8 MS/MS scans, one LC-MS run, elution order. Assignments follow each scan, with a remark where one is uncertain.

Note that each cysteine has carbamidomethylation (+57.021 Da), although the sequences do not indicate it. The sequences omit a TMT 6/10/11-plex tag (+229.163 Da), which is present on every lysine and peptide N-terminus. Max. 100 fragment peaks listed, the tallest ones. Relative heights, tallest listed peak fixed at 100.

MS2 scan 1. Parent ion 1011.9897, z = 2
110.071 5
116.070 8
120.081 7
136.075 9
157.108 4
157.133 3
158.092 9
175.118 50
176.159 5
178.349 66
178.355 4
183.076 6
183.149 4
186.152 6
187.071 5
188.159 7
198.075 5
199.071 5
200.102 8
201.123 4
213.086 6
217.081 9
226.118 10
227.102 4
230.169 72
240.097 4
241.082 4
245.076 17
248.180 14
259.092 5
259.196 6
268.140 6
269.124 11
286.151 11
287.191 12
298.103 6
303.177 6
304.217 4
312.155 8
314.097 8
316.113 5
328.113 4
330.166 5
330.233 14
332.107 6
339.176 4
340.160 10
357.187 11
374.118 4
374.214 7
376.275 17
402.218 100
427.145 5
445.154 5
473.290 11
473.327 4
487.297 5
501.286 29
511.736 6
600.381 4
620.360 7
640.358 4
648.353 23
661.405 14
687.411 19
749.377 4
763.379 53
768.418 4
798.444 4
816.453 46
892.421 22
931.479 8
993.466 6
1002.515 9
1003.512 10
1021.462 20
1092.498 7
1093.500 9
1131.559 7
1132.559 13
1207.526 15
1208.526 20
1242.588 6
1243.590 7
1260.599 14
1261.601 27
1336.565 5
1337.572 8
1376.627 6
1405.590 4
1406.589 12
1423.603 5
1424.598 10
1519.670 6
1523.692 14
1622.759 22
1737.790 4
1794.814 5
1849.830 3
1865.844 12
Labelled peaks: 175.118 (y1), 303.177 (y2), 374.214 (y3), 487.297 (y4), 600.381 (y5), 687.411 (y6), 816.453 (y7), 931.479 (y8), 1002.515 (y9), 1131.559 (y10), 1260.599 (y11), 287.191 (b1), 402.218 (b2), 501.286 (b3), 648.353 (b4), 763.379 (b5), 892.421 (b6), 1021.462 (b7), 1092.498 (b8), 1207.526 (b9), 1336.565 (b10), 1423.603 (b11), 157.108 (y1-H2O), 158.092 (y1-NH3), 286.151 (y2-NH3), 357.187 (y3-NH3), 798.444 (y7-H2O), 1242.588 (y11-H2O), 1405.590 (b11-H2O), 259.196 (a1), 473.290 (a3), 620.360 (a4), 993.466 (a7), 187.071 (internal AD), 199.071 (internal ES-H2O), 200.102 (internal AQ), 201.123 (internal SL), 217.081 (internal ES), 241.082 (internal EE-H2O), 245.076 (internal DE), 259.092 (internal EE), 298.103 (internal EAD-H2O), 312.155 (internal ESL-H2O), 314.097 (internal DES-H2O), 316.113 (internal EAD), 330.166 (internal ESL), 332.107 (internal DES), 374.118 (internal DEE), 445.154 (internal DEEA), 120.081 (imm. F), 230.169 (intact tag), 1003.512 (y9 M+1), 1093.500 (b8 M+1), 1208.526 (b9 M+1), 1243.590 (y11-H2O M+1)
Call: GDVFDEEADESLLAQR
Est. probability: 99%
Competing matches: none found
Molecular formula: C83[13C]4H136N21[15N]O33; Mass error: -4.8 ppm; Protein: Protein YAE1 homolog (YAE1, Q9NRH1); Residues whose order the peaks leave open: none

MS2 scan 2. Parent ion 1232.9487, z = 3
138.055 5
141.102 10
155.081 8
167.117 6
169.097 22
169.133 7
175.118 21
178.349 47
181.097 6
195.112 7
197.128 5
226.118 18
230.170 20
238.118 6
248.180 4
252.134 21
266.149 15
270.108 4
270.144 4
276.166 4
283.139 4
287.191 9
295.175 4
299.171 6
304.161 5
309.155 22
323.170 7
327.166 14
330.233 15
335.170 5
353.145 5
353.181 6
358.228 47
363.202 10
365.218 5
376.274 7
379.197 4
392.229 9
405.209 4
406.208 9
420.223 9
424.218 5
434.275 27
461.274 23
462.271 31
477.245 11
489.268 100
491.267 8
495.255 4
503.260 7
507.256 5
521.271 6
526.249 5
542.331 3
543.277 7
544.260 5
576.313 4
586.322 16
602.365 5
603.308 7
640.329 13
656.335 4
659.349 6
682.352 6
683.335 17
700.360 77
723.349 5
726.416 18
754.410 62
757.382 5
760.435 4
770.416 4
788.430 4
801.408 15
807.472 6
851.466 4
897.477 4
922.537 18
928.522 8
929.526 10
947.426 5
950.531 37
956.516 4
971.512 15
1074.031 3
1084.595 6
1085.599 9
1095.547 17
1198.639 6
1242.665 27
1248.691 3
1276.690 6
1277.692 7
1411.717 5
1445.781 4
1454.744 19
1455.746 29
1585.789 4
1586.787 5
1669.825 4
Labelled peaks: 175.118 (y1), 304.161 (y2), 405.209 (y3), 603.308 (y5), 700.360 (y6), 801.408 (y7), 971.512 (y9), 1084.595 (y10), 1242.665 (y12), 1454.744 (y14), 1585.789 (y15), 287.191 (b1), 358.228 (b2), 489.268 (b3), 586.322 (b4), 754.410 (b6), 851.466 (b7), 950.531 (b8), 1276.690 (b12), 682.352 (y6-H2O), 683.335 (y6-NH3), 330.233 (a2), 461.274 (a3), 726.416 (a6), 922.537 (a8), 1248.691 (a12), 141.102 (internal PA-CO), 155.081 (internal PG), 167.117 (internal PP-CO), 169.097 (internal PA), 169.133 (internal PV-CO), 195.112 (internal PP), 197.128 (internal PV), 226.118 (internal PAG), 252.134 (internal PPG), 266.149 (internal PPA), 270.108 (internal PDG), 270.144 (internal TPA), 323.170 (internal APPG), 327.166 (internal PAGT), 363.202 (internal PPAP), 365.218 (internal PAPV), 420.223 (internal PAPPG), 424.218 (internal PAGTP), 462.271 (internal PPAPV), 495.255 (internal PAGTPA), 521.271 (internal PPGPAT), 526.249 (internal PPTTE), 230.170 (intact tag), 1277.692 (b12 M+1), 1455.746 (y14 M+1), 1586.787 (y15 M+1)
Call: GAMPPAPVPAGTPAPPGPATM(ox)MPDGTLGLTPPTTER
Est. probability: 80%
Competing matches: GAMPPAPVPAGTPAPPGPATMM(ox)PDGTLGLTPPTTER (prob. 10%)
Protein: Non-POU domain-containing octamer-binding protein (NONO, Q15233)

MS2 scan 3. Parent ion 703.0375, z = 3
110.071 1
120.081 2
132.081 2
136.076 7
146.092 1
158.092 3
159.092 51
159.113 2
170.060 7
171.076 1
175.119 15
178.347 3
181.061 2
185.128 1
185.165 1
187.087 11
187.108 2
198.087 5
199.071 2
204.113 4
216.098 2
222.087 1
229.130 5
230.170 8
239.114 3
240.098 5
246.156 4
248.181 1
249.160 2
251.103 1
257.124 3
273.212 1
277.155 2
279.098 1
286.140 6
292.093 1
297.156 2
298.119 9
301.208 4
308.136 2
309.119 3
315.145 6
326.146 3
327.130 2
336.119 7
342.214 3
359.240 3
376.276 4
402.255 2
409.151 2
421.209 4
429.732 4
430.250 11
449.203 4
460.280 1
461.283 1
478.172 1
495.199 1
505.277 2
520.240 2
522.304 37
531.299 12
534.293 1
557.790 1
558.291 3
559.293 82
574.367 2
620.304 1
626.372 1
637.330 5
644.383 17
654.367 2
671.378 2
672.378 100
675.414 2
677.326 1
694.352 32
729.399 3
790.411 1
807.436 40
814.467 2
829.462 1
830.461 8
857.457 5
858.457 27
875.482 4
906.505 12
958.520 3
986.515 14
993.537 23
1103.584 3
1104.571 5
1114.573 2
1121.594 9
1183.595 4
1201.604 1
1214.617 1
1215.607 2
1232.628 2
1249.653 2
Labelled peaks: 175.119 (y1), 246.156 (y2), 359.240 (y3), 522.304 (y4), 637.330 (y5), 694.352 (y6), 807.436 (y7), 906.505 (y8), 993.537 (y9), 1121.594 (y10), 1249.653 (y11), 301.208 (b1), 430.250 (b2), 559.293 (b3), 672.378 (b4), 858.457 (b5), 986.515 (b6), 1114.573 (b7), 1201.604 (b8), 158.092 (y1-NH3), 229.130 (y2-NH3), 342.214 (y3-NH3), 505.277 (y4-NH3), 620.304 (y5-NH3), 677.326 (y6-NH3), 790.411 (y7-NH3), 1103.584 (y10-H2O), 1104.571 (y10-NH3), 1232.628 (y11-NH3), 654.367 (b4-H2O), 1183.595 (b8-H2O), 273.212 (a1), 402.255 (a2), 531.299 (a3), 644.383 (a4), 830.461 (a5), 958.520 (a6), 159.113 (internal SV-CO), 185.128 (internal LA), 187.108 (internal SV), 198.087 (internal QS-H2O), 216.098 (internal QS), 249.160 (internal YL-CO), 251.103 (internal DY-CO), 257.124 (internal QQ), 277.155 (internal YL), 279.098 (internal DY), 286.140 (internal IGD), 315.145 (internal WQ), 336.119 (internal GDY), 449.203 (internal IGDY), 136.076 (imm. Y), 159.092 (imm. W), 230.170 (intact tag)
Call: AEEIWQQSVIGDYLAR
Est. probability: 99%
Competing matches: none found
Molecular formula: C92[13C]4H148N23[15N]O29; Mass error: -2.0 ppm; Residues whose order the peaks leave open: none

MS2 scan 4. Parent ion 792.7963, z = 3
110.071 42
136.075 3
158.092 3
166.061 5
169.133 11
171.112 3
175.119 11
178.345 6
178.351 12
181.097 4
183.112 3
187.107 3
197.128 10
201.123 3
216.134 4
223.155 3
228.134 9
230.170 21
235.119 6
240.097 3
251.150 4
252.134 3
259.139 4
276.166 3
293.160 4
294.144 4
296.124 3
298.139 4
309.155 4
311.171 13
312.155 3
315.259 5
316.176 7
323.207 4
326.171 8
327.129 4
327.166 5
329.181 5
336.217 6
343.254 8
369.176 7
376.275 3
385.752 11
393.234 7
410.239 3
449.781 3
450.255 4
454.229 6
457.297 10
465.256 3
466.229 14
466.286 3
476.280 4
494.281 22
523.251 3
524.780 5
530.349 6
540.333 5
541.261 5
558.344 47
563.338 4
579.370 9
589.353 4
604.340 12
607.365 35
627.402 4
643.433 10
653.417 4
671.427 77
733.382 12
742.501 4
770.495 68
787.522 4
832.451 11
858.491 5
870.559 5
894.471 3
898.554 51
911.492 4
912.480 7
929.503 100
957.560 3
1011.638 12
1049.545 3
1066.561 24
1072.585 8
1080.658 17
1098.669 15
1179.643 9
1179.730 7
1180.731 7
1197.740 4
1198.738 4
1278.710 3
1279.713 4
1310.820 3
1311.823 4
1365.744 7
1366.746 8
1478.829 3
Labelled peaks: 175.119 (y1), 276.166 (y2), 476.280 (y4), 604.340 (y5), 733.382 (y6), 832.451 (y7), 929.503 (y8), 465.256 (y8++), 1066.561 (y9), 1179.643 (y10), 1278.710 (y11), 1365.744 (y12), 1478.829 (y13), 343.254 (b1), 457.297 (b2), 558.344 (b3), 671.427 (b4), 770.495 (b5), 898.554 (b6), 1011.638 (b7), 1098.669 (b8), 1197.740 (b9), 1310.820 (b10), 158.092 (y1-NH3), 259.139 (y2-NH3), 911.492 (y8-H2O), 912.480 (y8-NH3), 1049.545 (y9-NH3), 524.780 (y9-H2O++), 540.333 (b3-H2O), 653.417 (b4-H2O), 1080.658 (b8-H2O), 1179.730 (b9-H2O), 315.259 (a1), 530.349 (a3), 643.433 (a4), 742.501 (a5), 870.559 (a6), 169.133 (internal PV-CO), 183.112 (internal IS-H2O), 187.107 (internal SV), 197.128 (internal PV), 201.123 (internal IS), 223.155 (internal IH-CO), 228.134 (internal VQ), 235.119 (internal HP), 251.150 (internal IH), 311.171 (internal NTL-H2O), 326.171 (internal PVE), 329.181 (internal NTL), 454.229 (internal PVEQ), 541.261 (internal PVEQS), 110.071 (imm. H), 230.170 (intact tag), 1180.731 (b9-H2O M+1), 1198.738 (b9 M+1), 1279.713 (y11 M+1), 1311.823 (b10 M+1), 1366.746 (y12 M+1)
Call: LNTLVQISVIHPVEQSLTR
Est. probability: 99%
Competing matches: none found
Molecular formula: C103[13C]4H183N28[15N]O31; Mass error: -2.9 ppm; Protein: Inositol polyphosphate 4-phosphatase type II (INPP4B, O15327); Residues whose order the peaks leave open: S16-L17

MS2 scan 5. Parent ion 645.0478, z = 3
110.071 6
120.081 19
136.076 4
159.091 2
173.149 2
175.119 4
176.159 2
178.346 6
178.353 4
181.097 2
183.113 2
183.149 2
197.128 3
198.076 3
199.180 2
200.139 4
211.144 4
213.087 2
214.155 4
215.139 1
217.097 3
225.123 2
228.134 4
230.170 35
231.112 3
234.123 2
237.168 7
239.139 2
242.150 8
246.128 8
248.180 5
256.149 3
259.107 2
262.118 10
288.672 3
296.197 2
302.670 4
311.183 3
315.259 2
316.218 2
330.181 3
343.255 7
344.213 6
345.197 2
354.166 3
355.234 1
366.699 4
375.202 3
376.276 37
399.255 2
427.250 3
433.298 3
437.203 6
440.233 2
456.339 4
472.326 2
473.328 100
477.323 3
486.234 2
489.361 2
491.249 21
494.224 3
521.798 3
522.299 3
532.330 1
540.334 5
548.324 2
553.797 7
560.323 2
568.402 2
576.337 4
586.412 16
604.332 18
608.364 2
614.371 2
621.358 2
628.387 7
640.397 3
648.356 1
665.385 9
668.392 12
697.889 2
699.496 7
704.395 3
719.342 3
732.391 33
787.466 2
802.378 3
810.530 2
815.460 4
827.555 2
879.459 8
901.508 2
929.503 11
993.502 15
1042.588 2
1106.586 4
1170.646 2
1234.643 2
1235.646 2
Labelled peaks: 376.276 (y1), 473.328 (y2), 237.168 (y2++), 586.412 (y3), 699.496 (y4), 827.555 (y5), 344.213 (b1), 491.249 (b2), 604.332 (b3), 732.391 (b4), 879.459 (b5), 993.502 (b6), 1106.586 (b7), 1234.643 (b8), 568.402 (y3-H2O), 810.530 (y5-NH3), 427.250 (b2-CH4SO), 540.334 (b3-CH4SO), 668.392 (b4-CH4SO), 815.460 (b5-CH4SO), 929.503 (b6-CH4SO), 1042.588 (b7-CH4SO), 1170.646 (b8-CH4SO), 316.218 (a1), 576.337 (a3), 704.395 (a4), 183.149 (internal LP-CO), 200.139 (internal NL-CO), 211.144 (internal LP), 214.155 (internal LQ-CO), 228.134 (internal NL), 234.123 (internal FN-CO), 242.150 (internal LQ), 262.118 (internal FN), 355.234 (internal LQI), 375.202 (internal FNL), 120.081 (imm. F), 230.170 (intact tag), 1235.646 (b8 M+1)
Call: NM(ox)LQFNLQILPK
Est. probability: 99%
Competing matches: none found
Molecular formula: C83[13C]8H151N19[15N]2O22S; Mass error: -2.9 ppm; Protein: Eukaryotic translation initiation factor 3 subunit D (EIF3D, O15371); Residues whose order the peaks leave open: none

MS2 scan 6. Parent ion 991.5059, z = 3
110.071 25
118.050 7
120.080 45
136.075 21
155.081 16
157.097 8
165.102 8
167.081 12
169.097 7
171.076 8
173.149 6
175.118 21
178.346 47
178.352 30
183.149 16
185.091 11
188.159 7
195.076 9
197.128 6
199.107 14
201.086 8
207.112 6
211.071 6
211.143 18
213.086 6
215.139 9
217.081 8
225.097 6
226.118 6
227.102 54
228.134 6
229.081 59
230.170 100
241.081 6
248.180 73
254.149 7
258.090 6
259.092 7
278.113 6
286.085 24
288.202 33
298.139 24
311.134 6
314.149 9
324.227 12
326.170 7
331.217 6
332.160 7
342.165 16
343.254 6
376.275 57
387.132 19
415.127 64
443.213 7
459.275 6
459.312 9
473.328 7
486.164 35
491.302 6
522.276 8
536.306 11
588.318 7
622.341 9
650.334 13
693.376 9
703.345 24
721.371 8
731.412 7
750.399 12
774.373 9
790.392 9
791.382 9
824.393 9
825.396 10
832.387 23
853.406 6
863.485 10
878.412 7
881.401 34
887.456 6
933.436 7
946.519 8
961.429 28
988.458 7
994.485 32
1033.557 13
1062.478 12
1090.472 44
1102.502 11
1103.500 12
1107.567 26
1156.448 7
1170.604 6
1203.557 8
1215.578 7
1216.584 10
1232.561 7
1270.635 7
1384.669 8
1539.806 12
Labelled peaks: 376.275 (y1), 491.302 (y2), 622.341 (y3), 693.376 (y4), 750.399 (y5), 863.485 (y6), 522.276 (b2), 650.334 (b3), 721.371 (b4), 881.401 (b5), 994.485 (b6), 1107.567 (b7), 1270.635 (b8), 1384.669 (b9), 946.519 (y7-CH4SO), 1033.557 (y8-CH4SO), 1170.604 (y9-CH4SO), 853.406 (a5), 110.071 (imm. H), 136.075 (imm. Y), 230.170 (intact tag)
Call: YEQACILYNLGALHSM(ox)LGAMDK
Est. probability: 99%
Competing matches: none found
Molecular formula: C125[13C]8H212N30[15N]2O38S3; Mass error: -1.8 ppm; Residues whose order the peaks leave open: Y1-E2, L10-M16

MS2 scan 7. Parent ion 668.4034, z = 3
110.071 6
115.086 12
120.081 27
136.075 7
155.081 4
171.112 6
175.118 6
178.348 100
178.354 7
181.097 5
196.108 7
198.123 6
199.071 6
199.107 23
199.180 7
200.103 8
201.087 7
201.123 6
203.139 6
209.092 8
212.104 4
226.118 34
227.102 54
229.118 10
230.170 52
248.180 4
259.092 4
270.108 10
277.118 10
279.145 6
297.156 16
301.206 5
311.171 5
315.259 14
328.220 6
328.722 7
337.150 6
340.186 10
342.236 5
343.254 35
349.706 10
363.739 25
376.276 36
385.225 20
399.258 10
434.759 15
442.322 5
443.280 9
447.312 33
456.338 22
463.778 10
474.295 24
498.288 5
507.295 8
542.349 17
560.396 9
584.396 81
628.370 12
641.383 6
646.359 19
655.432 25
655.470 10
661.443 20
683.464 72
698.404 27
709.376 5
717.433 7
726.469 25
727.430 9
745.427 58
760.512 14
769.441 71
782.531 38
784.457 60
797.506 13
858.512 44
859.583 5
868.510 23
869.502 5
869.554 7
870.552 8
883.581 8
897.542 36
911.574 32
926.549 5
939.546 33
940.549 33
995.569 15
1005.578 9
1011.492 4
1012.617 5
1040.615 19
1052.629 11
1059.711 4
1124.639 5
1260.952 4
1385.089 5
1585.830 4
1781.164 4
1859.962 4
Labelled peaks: 376.276 (y1), 447.312 (y2), 560.396 (y3), 661.443 (y4), 760.512 (y5), 859.583 (y6), 301.206 (b1), 443.280 (b3), 542.349 (b4), 655.432 (b5), 726.469 (b6), 797.506 (b7), 926.549 (b8), 995.569 (b9-H2O), 230.170 (intact tag)
Call: AAAVLAAESMVVTLAK
Est. probability: 90%
Competing matches: none found
Molecular formula: C84[13C]8H161N19[15N]2O25S; Mass error: -0.9 ppm; Protein: Protein disulfide-isomerase A2 (PDIA2, Q13087); Residues whose order the peaks leave open: S9-M10

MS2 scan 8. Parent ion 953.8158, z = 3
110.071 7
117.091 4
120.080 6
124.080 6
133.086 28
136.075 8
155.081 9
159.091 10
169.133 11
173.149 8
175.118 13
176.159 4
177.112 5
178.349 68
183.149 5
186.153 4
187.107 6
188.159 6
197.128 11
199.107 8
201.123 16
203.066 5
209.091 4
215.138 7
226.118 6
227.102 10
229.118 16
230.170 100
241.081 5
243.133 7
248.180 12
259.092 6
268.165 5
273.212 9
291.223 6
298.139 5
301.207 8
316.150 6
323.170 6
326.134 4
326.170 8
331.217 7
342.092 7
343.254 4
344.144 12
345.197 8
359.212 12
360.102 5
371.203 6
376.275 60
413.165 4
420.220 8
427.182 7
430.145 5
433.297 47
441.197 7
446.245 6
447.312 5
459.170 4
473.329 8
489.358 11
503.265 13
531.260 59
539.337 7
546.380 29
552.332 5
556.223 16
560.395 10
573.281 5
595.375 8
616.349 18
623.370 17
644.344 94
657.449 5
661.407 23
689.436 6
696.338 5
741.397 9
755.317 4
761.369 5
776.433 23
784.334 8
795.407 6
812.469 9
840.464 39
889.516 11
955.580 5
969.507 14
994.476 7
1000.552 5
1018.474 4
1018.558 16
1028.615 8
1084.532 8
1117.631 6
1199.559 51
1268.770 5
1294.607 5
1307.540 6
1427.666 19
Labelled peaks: 376.275 (y1), 433.297 (y2), 546.380 (y3), 661.407 (y4), 776.433 (y5), 889.516 (y6), 1018.558 (y7), 1117.631 (y8), 345.197 (b1), 531.260 (b3), 644.344 (b4), 741.397 (b5), 840.464 (b6), 969.507 (b7), 1084.532 (b8), 1199.559 (b9), 1427.666 (b11), 1000.552 (y7-H2O), 503.265 (a3), 616.349 (a4), 812.469 (a6), 169.133 (internal PV-CO), 197.128 (internal PV), 201.123 (internal LS), 203.066 (internal SD), 215.138 (internal EL-CO), 229.118 (internal VE), 243.133 (internal EL), 298.139 (internal DLS-H2O), 316.150 (internal DLS), 326.134 (internal VED-H2O), 326.170 (internal PVE), 342.092 (internal EDD-H2O), 344.144 (internal VED), 360.102 (internal EDD), 441.197 (internal PVED), 459.170 (internal VEDD), 556.223 (internal PVEDD), 230.170 (intact tag)
Call: DGELPVEDDIDLSDVELDDLGK
Est. probability: 99%
Competing matches: none found
Molecular formula: C117[13C]8H201N25[15N]2O48; Mass error: -2.5 ppm; Protein: Protein disulfide-isomerase A6 (PDIA6, Q15084); Residues whose order the peaks leave open: G2-E3, I10-D11, L12-D14

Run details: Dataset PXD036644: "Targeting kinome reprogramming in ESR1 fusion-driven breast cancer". The study covers Homo sapiens and Mus musculus. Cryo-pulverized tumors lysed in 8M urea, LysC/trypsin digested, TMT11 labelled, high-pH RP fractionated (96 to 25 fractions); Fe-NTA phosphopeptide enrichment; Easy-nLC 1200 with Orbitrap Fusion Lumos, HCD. Sample conditions: material: patient-derived xenograft tumor; clinical group: ER-positive breast cancer; fraction: 04. Proteolysis was carried out with trypsin. The method of fragmentation was HCD.